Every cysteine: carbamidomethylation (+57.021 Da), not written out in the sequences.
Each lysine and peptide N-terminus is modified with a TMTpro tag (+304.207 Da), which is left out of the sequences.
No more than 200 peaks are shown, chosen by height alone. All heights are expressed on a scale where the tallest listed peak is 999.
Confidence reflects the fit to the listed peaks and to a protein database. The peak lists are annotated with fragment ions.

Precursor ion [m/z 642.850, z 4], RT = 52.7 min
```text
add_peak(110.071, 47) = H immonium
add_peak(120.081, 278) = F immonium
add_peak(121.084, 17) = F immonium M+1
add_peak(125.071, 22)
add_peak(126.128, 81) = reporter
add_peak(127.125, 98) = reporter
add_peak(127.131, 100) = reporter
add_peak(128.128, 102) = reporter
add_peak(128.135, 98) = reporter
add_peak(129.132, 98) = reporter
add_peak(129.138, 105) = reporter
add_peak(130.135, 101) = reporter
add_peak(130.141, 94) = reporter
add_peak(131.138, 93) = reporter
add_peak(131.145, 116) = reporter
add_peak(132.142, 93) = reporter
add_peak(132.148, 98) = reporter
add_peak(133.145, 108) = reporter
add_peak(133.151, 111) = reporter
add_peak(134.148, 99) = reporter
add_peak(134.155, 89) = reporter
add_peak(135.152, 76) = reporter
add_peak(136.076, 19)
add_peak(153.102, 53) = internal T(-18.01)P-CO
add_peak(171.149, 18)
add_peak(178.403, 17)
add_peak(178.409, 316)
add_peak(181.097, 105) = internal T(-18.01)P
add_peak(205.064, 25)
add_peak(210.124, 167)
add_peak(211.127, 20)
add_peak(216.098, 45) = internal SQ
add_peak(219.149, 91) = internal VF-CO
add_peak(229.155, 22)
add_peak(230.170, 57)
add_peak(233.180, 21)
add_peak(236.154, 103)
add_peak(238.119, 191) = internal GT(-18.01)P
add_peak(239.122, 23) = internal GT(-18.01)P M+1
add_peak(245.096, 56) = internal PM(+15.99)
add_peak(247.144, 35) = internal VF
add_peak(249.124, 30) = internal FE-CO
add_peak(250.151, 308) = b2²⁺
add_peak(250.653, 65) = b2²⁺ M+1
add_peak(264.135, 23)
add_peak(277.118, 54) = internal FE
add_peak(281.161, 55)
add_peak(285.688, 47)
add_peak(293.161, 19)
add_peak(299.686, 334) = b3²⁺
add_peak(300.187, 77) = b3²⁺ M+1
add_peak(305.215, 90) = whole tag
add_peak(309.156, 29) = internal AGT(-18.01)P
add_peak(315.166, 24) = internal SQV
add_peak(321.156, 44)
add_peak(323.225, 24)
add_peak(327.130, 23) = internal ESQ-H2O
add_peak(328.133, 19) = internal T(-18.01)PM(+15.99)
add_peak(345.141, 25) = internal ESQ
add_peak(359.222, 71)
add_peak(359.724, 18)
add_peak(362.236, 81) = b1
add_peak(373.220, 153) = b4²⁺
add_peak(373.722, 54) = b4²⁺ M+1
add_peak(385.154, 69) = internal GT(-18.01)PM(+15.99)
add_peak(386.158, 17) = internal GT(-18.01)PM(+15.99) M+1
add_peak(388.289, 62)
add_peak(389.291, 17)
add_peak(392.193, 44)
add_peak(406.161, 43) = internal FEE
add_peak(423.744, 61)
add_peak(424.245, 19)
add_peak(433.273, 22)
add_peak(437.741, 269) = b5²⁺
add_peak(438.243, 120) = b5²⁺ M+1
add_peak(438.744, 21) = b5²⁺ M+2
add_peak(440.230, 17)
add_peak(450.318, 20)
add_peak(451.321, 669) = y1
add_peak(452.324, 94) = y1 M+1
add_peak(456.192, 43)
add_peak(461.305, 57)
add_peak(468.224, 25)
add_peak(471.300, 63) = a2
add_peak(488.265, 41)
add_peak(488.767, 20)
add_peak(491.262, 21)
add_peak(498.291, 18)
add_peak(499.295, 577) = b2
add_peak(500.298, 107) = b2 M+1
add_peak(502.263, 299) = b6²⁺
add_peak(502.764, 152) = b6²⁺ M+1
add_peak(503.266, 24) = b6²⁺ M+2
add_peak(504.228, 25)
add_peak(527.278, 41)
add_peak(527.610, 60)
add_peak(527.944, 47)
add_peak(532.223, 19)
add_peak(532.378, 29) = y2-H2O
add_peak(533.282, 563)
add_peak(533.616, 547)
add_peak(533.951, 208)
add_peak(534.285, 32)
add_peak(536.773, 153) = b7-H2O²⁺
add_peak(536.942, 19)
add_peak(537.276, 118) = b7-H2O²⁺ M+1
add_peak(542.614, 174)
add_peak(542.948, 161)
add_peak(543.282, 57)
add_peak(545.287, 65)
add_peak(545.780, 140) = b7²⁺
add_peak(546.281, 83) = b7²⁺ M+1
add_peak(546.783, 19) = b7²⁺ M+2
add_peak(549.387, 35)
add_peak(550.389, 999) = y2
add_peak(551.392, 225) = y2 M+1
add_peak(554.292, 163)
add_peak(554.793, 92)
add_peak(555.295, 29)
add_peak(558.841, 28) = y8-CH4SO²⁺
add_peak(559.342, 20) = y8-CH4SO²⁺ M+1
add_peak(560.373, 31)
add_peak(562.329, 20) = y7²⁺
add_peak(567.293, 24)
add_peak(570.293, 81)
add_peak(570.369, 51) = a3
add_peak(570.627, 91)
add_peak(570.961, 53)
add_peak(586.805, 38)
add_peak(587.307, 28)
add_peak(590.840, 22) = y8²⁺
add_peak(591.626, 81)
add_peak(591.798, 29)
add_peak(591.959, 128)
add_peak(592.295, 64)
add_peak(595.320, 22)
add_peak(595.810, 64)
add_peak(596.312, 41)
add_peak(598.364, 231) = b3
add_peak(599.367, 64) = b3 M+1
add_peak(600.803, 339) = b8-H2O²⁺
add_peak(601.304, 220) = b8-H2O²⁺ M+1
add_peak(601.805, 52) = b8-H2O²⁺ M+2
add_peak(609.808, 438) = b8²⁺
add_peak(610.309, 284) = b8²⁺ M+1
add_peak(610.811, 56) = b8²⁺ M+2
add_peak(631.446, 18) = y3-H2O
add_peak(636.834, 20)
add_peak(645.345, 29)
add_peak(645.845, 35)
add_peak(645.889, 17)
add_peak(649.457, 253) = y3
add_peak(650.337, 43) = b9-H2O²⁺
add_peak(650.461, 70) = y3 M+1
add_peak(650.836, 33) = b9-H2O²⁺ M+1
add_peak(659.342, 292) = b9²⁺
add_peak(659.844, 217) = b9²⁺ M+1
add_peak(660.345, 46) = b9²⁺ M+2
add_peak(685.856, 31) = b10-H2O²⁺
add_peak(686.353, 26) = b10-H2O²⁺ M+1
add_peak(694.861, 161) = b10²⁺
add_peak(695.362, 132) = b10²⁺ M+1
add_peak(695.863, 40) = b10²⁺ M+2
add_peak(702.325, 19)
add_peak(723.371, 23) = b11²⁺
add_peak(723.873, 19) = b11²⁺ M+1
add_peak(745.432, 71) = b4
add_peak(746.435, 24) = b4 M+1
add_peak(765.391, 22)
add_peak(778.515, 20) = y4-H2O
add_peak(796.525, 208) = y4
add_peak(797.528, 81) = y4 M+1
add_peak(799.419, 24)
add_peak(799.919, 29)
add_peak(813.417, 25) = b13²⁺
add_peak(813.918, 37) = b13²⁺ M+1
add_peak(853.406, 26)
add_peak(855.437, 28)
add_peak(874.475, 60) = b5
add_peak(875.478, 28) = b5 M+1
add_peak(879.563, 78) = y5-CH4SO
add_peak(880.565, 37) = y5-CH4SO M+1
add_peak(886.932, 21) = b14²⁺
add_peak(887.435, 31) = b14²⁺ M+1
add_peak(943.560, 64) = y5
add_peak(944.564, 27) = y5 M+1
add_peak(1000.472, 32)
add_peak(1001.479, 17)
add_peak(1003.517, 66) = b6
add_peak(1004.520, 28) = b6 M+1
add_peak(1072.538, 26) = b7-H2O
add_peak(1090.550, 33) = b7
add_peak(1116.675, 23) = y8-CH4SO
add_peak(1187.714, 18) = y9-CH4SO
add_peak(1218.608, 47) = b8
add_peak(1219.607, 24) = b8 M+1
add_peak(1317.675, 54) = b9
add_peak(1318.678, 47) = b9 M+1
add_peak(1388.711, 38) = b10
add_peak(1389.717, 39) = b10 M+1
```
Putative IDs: {"GHVFEESQVAGT(-18.01)PM(+15.99)FVVK": "strong"}
Modified residues: dehydration on T12 and oxidation on M14; Formula: C105[13C]14H184N24[15N]4O32S; Monoisotopic mass: 2567.3703 Da; Bonds covered: 16 of 17; From protein: Elongation factor 2 (EEF2, P13639); Taxon: Homo sapiens; Order not fixed by the main ion series: T12-P13

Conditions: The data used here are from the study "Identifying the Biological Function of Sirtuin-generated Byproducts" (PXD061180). Source species: Homo sapiens. Sample details: strain: HCT116; material: cell lysate; extract: soluble fraction after 48-58 °C heat gradient; multiplexed treatments: water control, O-acetyl-ADP-ribose, ADP-ribose, nicotinamide, NAD, AMP (1 mM each). Protease for the digest: trypsin. Setup: Orbitrap Fusion Lumos, HCD.